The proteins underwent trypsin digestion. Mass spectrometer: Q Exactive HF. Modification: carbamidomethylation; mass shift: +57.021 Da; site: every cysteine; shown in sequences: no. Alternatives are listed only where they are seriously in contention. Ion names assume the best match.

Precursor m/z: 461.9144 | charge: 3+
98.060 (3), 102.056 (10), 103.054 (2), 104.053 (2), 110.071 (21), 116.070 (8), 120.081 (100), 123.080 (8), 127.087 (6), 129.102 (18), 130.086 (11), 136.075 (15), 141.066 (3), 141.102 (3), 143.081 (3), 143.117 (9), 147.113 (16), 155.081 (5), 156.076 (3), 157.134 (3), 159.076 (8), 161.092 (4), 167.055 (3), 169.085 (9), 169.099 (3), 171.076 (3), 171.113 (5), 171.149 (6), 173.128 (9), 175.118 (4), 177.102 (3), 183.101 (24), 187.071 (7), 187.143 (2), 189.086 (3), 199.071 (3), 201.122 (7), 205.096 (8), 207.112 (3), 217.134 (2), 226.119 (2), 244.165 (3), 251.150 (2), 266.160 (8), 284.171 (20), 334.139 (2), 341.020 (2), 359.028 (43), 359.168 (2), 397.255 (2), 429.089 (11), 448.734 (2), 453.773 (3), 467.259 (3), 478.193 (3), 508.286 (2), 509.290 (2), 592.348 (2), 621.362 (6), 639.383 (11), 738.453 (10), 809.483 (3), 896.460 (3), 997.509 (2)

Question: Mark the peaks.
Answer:
147.113: y1 +K
284.171: y2 +H
397.255: y3 +I
639.383: y5 +EL
738.453: y6 +V
809.483: y7 +A
453.773: y8++ +P
205.096: b2 +FG
334.139: b3 +E
478.193: b5 +SG
129.102: y1-H2O
130.086: y1-NH3
266.160: y2-H2O
621.362: y5-H2O
177.102: a2
127.087: internal GP-CO
141.102: internal PA-CO
143.117: internal AV-CO
155.081: internal GP
159.076: internal GE-CO
169.099: internal PA
171.113: internal AV
187.071: internal GE
226.119: internal GPA
251.150: internal IH
102.056: immonium E
110.071: immonium H
120.081: immonium F

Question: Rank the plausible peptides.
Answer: FGESGPAVELIHK
How sure: 0.99